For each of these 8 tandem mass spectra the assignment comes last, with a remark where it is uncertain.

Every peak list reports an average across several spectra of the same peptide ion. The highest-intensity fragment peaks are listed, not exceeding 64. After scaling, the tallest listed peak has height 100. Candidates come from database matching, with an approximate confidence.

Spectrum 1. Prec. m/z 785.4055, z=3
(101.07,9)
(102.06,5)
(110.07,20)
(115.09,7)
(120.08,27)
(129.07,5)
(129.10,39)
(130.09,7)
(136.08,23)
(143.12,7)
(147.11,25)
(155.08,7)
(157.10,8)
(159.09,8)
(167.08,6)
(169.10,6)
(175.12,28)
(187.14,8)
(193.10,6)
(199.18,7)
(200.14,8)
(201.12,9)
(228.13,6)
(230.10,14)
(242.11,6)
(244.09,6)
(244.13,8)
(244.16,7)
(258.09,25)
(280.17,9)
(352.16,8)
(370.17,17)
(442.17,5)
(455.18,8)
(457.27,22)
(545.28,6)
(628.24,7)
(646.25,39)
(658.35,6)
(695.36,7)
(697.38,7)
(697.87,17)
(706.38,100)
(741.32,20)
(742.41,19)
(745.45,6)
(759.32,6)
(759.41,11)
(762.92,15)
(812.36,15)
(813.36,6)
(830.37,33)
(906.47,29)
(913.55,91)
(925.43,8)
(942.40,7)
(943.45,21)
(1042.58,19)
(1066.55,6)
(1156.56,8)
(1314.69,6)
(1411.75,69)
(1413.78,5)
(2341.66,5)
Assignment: PC[Carbamidomethyl]TTADLALPGSQEPAEVTLRK, probability 0.90
Peak identities:
m/z 706.38: y13^2
m/z 913.55: y8
m/z 1411.75: y13
m/z 129.10: y1-18
m/z 646.25: b6
m/z 830.37: b8
m/z 147.11: y1
m/z 258.09: b2
m/z 457.27: y8^2
m/z 943.45: b9
m/z 741.32: b7-18
m/z 1042.58: y9
m/z 370.17: int. PGSQ
m/z 697.87: y13-17^2
m/z 762.92: y14^2
m/z 812.36: b8-18
m/z 230.10: a2
m/z 101.07: imm. Q
m/z 201.12: int. VT
m/z 925.43: b9-18
m/z 200.14: y3-17^2
m/z 697.38: y13-18^2
m/z 130.09: y1-17
m/z 628.24: b6-18
m/z 155.08: int. PG
m/z 1314.69: y12
m/z 759.32: b7
m/z 169.10: int. PA
m/z 242.11: int. PGS
m/z 813.36: b8-18 isotope
m/z 745.45: y6
m/z 102.06: imm. E
m/z 442.17: b4-18

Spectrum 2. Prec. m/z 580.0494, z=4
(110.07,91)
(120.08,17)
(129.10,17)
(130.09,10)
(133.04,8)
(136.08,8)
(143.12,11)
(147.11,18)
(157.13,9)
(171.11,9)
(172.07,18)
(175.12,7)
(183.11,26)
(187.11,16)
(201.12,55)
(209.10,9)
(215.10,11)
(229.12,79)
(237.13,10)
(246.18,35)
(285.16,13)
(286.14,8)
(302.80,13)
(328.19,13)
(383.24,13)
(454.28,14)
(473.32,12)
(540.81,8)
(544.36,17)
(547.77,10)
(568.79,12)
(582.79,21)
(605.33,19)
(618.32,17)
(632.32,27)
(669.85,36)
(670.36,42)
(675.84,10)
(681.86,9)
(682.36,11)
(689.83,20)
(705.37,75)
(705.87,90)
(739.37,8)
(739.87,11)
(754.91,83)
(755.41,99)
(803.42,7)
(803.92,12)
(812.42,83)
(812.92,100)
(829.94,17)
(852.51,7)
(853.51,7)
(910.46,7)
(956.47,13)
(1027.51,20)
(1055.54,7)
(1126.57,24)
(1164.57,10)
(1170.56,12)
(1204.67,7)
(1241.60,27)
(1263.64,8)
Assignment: NGILTC[Carbamidomethyl]PYGHGVDEFIAGIKR, probability 0.90
Peak identities:
m/z 110.07: imm. H
m/z 172.07: b2
m/z 829.94: y15^2
m/z 544.36: y5
m/z 120.08: imm. F
m/z 285.16: b3
m/z 473.32: y4
m/z 136.08: imm. Y
m/z 133.04: imm. C(cam)
m/z 175.12: y1
m/z 1204.67: y11

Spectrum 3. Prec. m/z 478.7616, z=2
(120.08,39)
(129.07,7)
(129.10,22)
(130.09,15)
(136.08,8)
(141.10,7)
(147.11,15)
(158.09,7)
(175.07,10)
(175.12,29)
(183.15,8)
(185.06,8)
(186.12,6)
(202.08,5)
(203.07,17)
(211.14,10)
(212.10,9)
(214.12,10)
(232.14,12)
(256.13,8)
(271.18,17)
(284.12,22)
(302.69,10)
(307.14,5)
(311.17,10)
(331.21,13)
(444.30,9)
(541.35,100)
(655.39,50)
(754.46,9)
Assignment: N[Deamidated]SVNPLVGR, probability 0.99
Peak identities:
m/z 541.35: y5
m/z 655.39: y6
m/z 175.12: y1
m/z 284.12: b3-18
m/z 203.07: b2
m/z 271.18: y5^2
m/z 331.21: y3
m/z 232.14: y2
m/z 214.12: int. VN
m/z 311.17: int. VNP
m/z 175.07: a2
m/z 211.14: int. PL
m/z 754.46: y7
m/z 212.10: int. NP
m/z 444.30: y4
m/z 183.15: int. PL-28
m/z 185.06: b2-18
m/z 158.09: y1-17
m/z 186.12: int. VN-28

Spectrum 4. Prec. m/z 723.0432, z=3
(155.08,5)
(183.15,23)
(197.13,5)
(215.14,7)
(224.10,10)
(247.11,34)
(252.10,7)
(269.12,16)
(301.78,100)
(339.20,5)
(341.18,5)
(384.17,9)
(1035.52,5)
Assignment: NGPLQAMLVAHDGPVLGLHPM, probability 0.60
Peak identities:
m/z 247.11: y2
m/z 269.12: b3
m/z 384.17: y3
m/z 252.10: b3-17
m/z 339.20: int. PLQ
m/z 1035.52: y10

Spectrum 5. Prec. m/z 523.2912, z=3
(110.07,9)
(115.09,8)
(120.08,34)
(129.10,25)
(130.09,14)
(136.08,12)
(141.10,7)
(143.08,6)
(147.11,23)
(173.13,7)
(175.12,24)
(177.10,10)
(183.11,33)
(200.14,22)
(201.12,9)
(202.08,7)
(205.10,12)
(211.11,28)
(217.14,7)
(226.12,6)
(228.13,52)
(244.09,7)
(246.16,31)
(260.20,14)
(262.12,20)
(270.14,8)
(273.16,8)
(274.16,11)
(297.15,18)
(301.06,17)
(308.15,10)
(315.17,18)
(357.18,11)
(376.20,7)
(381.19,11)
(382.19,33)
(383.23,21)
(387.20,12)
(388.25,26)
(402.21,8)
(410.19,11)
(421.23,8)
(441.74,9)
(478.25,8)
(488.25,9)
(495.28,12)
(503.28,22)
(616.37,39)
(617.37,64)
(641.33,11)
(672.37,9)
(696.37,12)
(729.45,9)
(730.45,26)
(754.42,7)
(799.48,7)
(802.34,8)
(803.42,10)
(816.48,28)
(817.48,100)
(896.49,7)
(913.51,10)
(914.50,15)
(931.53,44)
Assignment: PGAVYLAAALAAHSQK, probability 0.90
Peak identities:
m/z 129.10: y1-18
m/z 147.11: y1
m/z 130.09: y1-17
m/z 136.08: imm. Y
m/z 641.33: y6
m/z 110.07: imm. H
m/z 672.37: b7
m/z 488.25: b5
m/z 896.49: y9
m/z 754.42: y7
m/z 226.12: b3

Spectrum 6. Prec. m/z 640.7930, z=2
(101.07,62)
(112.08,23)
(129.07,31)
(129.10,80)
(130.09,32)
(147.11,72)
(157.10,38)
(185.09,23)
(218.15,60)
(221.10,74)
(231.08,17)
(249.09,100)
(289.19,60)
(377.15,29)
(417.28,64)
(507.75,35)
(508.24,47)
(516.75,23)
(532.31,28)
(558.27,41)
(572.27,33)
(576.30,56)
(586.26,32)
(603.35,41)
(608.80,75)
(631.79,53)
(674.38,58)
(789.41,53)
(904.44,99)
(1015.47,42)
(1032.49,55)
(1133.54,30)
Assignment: M[Oxidation]TQDDAADKAAK, probability 0.99
Peak identities:
m/z 249.09: b2
m/z 904.44: y9
m/z 129.10: y1-18
m/z 608.80: parent-64^2
m/z 221.10: a2
m/z 147.11: y1
m/z 417.28: y4
m/z 101.07: imm. Q
m/z 289.19: y3
m/z 218.15: y2
m/z 674.38: y7
m/z 1032.49: y10
m/z 631.79: parent-18^2
m/z 789.41: y8
m/z 508.24: y10-17^2
m/z 1015.47: y10-17
m/z 558.27: y11-18^2
m/z 603.35: y6
m/z 507.75: y10-18^2
m/z 130.09: y1-17
m/z 1133.54: y11
m/z 377.15: b3
m/z 532.31: y5
m/z 516.75: y10^2
m/z 185.09: b2-64
m/z 231.08: b2-18

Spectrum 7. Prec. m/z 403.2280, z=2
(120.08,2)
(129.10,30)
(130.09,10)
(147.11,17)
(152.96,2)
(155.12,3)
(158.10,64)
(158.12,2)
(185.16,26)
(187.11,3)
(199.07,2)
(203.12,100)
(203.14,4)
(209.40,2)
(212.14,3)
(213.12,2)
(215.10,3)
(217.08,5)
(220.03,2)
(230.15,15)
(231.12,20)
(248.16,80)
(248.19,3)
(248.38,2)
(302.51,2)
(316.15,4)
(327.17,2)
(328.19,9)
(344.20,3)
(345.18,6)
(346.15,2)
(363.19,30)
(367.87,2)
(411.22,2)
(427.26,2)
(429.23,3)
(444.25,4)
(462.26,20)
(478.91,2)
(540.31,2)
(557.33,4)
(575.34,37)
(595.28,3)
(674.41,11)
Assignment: MVIVDTK, probability 0.99
Peak identities:
m/z 203.12: a2
m/z 248.16: y2
m/z 575.34: y5
m/z 363.19: y3
m/z 129.10: y1-18
m/z 462.26: y4
m/z 231.12: b2
m/z 147.11: y1
m/z 230.15: y2-18
m/z 674.41: y6
m/z 130.09: y1-17
m/z 328.19: int. IVD
m/z 345.18: y3-18
m/z 217.08: int. DT
m/z 444.25: y4-18
m/z 316.15: int. VDT
m/z 557.33: y5-18
m/z 215.10: int. VD
m/z 344.20: b3
m/z 429.23: int. IVDT
m/z 187.11: int. VD-28
m/z 427.26: int. VIVD
m/z 199.07: int. DT-18

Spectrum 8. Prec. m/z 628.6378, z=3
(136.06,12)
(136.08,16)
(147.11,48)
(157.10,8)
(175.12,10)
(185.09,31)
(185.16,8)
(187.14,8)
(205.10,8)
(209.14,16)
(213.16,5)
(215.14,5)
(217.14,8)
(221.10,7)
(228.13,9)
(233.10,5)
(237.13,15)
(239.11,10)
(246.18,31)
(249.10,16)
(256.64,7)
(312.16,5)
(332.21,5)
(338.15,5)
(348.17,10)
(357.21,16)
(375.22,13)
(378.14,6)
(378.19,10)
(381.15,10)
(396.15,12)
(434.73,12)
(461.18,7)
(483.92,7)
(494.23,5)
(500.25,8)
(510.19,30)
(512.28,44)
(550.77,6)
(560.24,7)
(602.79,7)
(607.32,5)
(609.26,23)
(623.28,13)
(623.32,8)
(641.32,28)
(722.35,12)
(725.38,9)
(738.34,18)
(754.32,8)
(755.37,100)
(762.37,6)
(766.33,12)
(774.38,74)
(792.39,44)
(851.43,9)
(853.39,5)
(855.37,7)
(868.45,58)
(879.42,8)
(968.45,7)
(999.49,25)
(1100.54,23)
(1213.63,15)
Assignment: M[Oxidation]SAEHVLTMLNEHEVK, probability 0.99
Peak identities:
m/z 755.37: y6
m/z 868.45: y7
m/z 147.11: y1
m/z 512.28: y4
m/z 246.18: y2
m/z 510.19: int. NEHE
m/z 641.32: y5
m/z 999.49: y8
m/z 1100.54: y9
m/z 738.34: y6-17
m/z 209.14: int. HV-28
m/z 357.21: y3-18
m/z 1213.63: y10
m/z 237.13: int. HV
m/z 375.22: y3
m/z 396.15: int. EHE
m/z 434.73: y7^2
m/z 378.19: y6^2
m/z 381.15: int. NEH
m/z 851.43: y7-17
m/z 725.38: y12^2
m/z 228.13: int. LN
m/z 500.25: y8^2
m/z 205.10: int. TM-28
m/z 185.16: int. VL-28
m/z 623.32: y5-18
m/z 187.14: int. LT-28
m/z 256.64: y4^2
m/z 550.77: y9^2
m/z 378.14: int. EHE-18
m/z 233.10: int. TM
m/z 312.16: y5-18^2
m/z 215.14: int. LT
m/z 607.32: y10^2
m/z 213.16: int. VL
m/z 338.15: int. AEH
m/z 494.23: int. LNEH

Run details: Sample source (organism): Escherichia coli. Peptide fragmentation: HCD.